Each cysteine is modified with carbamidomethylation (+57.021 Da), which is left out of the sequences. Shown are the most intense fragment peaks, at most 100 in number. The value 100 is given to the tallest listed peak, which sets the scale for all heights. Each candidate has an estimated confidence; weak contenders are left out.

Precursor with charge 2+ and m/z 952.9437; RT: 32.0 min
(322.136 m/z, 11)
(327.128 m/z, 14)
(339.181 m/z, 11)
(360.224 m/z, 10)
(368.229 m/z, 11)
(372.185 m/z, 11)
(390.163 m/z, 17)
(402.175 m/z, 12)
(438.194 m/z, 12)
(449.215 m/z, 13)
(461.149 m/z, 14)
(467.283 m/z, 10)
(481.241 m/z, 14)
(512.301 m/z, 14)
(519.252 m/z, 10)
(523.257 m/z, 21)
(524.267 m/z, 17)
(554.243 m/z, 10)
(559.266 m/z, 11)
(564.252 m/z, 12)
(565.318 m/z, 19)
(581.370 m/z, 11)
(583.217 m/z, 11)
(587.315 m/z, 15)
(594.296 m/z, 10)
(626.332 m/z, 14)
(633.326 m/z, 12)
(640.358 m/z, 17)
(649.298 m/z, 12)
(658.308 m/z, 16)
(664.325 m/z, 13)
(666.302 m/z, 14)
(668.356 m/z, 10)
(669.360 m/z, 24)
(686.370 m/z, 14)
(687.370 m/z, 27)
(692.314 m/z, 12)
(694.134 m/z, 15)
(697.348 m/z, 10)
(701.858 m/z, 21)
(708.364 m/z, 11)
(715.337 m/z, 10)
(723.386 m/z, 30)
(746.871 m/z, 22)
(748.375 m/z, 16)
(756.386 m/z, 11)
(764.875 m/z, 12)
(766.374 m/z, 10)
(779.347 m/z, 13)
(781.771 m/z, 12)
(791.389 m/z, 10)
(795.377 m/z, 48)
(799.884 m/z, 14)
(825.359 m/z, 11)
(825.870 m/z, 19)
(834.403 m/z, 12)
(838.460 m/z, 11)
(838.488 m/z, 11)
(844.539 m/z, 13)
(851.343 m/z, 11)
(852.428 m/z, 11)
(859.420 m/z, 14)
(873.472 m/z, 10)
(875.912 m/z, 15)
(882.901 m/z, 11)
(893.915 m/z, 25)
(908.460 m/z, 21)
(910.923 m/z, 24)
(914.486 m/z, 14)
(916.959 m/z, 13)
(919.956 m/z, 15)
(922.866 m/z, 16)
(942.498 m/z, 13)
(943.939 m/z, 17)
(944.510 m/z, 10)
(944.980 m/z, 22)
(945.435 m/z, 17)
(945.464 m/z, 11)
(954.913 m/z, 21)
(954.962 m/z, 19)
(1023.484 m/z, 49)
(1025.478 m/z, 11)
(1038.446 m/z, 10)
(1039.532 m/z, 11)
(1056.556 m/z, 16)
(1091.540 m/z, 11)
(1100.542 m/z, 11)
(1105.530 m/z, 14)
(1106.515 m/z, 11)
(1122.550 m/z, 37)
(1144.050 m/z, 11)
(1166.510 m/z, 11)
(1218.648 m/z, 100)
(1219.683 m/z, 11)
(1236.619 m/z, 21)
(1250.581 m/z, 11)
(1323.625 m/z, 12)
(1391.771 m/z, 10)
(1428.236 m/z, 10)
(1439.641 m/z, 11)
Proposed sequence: AEFSFSNVDLSNAGQYR (0.99)
Modified residues: none
Formula: C83H121N23O29
Calculated monoisotopic mass: 1903.8701 Da
Precursor mass error: +1.5 ppm
Share of listed intensity explained: 17%
Bond coverage: 8 of 16
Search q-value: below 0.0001
Neutral mass: 1903.873 Da
Residues the ladder does not order: A1-F5, S6-N7, S11-N12, Q15-R17
Fragment ions:
- 449.215: y3-17
- 523.257: y4
- 564.252: b5-18
- 594.296: y5
- 795.377: y7
- 908.460: y8
- 943.939: p-18(2+)
- 1023.484: y9
- 1105.530: y10-17
- 1122.550: y10
- 1323.625: y12
- 1439.641: b14

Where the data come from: Source organism: Mus musculus. Experimental condition: material: spleen macrophages; health: beta-thalassemia; genotype: Hbbth3/+ (heterozygous beta1/beta2 globin deletion). Digested with trypsin. The instrument in this experiment was timsTOF Pro 2.